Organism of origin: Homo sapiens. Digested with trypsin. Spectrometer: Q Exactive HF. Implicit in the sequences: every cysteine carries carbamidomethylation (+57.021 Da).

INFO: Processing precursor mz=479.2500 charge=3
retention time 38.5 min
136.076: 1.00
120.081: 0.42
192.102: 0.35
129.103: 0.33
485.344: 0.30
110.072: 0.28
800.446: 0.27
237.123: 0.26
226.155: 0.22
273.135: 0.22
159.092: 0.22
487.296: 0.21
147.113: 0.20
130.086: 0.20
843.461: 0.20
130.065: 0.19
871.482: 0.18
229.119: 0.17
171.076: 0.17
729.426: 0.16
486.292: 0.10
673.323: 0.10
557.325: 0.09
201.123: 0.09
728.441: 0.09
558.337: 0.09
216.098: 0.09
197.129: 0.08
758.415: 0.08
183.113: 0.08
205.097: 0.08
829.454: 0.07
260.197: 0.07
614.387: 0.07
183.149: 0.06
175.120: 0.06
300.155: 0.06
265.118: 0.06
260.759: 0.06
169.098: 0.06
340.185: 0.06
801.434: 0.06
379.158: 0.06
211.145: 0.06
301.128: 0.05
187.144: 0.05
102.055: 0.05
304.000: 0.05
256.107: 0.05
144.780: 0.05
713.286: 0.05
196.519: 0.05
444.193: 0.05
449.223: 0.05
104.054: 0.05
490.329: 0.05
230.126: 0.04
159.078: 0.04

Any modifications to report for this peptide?
No reportable modification.

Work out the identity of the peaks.
  147.113 y1
  260.197 y2
  485.344 y4
  614.387 y5
  800.446 y7
  871.482 y8
  265.118 b2
  379.158 b3
  129.103 y1-H2O
  130.086 y1-NH3
  237.123 a2
  102.055 imm. E
  136.076 imm. Y
  159.092 imm. W

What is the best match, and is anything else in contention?
YTNWAADEPKLK
Confidence in the match: 0.90

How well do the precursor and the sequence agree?
The calculated value is m/z 479.2454, and the resulting error is +9.6 ppm.